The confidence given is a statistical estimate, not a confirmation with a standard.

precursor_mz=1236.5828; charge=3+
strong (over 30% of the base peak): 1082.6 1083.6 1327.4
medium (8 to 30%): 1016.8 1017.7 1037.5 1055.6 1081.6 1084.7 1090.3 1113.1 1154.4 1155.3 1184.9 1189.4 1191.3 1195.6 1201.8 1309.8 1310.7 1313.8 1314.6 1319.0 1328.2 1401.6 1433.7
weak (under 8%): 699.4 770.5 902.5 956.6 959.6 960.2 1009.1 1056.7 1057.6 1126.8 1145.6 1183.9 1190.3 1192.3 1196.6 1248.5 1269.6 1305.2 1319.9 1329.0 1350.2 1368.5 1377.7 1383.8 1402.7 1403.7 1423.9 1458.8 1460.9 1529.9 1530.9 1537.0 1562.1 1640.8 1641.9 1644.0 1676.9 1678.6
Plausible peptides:
1. GISLSEQQLVDC[+57.0215]AGAFNNYGC[+57.0215]NGGLPSQAFEYIK, very strong, 99%
Modified residues: carbamidomethylation on C12 and carbamidomethylation on C21
Mass error: +6.3 ppm
Intensity explained: 64%
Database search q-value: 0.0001
Order taken from the database: G1-L9, G20-N22, P26-Q28, F30-K34
Labelled peaks:
m/z 699.4: y5
m/z 770.5: y6
m/z 1082.6: y9
m/z 1195.6: y10
m/z 1309.8: y12
m/z 1640.8: y15
m/z 902.5: y16^2
m/z 959.6: y17^2
m/z 1016.8: y18^2
m/z 1090.3: y19^2
m/z 1154.4: y21^2
m/z 1189.4: y22^2
m/z 1269.6: y23^2
m/z 1327.4: y24^2
m/z 956.6: b9
m/z 1055.6: b10
m/z 1401.6: b13
m/z 1458.8: b14
m/z 1529.9: b15
m/z 1676.9: b16
m/z 1313.8: b25^2
m/z 1037.5: b10-18
m/z 1383.8: b13-18
m/z 1191.3: b22-18^2
m/z 1056.7: b10+i
m/z 1083.6: y9+i
m/z 1196.6: y10+i
m/z 1310.7: y12+i
m/z 1402.7: b13+i
m/z 1530.9: b15+i
m/z 1641.9: y15+i

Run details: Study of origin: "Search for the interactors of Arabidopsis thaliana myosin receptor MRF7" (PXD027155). Species sampled: Arabidopsis thaliana. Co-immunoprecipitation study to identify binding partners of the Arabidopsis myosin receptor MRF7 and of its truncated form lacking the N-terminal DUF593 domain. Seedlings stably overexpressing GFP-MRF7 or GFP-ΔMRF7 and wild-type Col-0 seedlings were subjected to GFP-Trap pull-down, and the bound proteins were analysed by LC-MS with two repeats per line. The sample: strain: Col-0; material: whole seedlings; genotype: overexpression of GFP-ΔMRF7 (lacking DUF593); treatment: GFP-Trap pull-down; time: 2 weeks; medium: half-strength MS agar; extract: GFP-Trap co-immunoprecipitate, in-gel trypsin digest. Protein cleavage by trypsin. Note that the data were acquired on LTQ Orbitrap Velos with CID fragmentation. MS2 resolution: low (0.5 m/z tolerance).